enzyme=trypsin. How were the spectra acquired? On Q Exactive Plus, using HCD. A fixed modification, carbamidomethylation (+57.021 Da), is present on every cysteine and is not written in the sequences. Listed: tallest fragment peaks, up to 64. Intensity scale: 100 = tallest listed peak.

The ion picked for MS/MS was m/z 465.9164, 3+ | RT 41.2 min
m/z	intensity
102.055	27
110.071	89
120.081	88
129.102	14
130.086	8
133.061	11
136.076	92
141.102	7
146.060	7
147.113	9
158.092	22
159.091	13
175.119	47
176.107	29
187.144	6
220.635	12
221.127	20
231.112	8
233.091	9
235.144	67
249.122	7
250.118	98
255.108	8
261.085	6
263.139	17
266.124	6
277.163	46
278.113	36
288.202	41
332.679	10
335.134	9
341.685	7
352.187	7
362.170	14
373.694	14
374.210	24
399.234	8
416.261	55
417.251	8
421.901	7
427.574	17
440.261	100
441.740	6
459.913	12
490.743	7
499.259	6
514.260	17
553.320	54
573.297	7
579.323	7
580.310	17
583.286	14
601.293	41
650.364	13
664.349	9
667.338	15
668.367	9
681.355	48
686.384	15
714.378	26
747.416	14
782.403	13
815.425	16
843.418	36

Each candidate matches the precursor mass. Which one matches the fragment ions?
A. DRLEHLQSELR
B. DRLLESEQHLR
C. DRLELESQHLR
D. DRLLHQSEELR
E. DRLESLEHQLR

E, peptide DRLESLEHQLR.

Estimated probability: 99%
Peak assignments: Imm-H = 110.071, y3 = 416.261, y4 = 553.320, y1 = 175.119, y4^2 = 277.163, y2 = 288.202, b5 = 601.293, b7 = 843.418, Imm-E = 102.055, b6 = 714.378, y1-17 = 158.092, b4 = 514.260, y10^3 = 427.574, a7 = 815.425, a6 = 686.384, b5-18 = 583.286, p-18^3 = 459.913, y5-18^2 = 332.679, y5-18 = 664.349, y3-17 = 399.234, b2-17 = 255.108, a5 = 573.297, y5^2 = 341.685, b8^2 = 490.743, b4-17^2 = 249.122, y7^2 = 441.740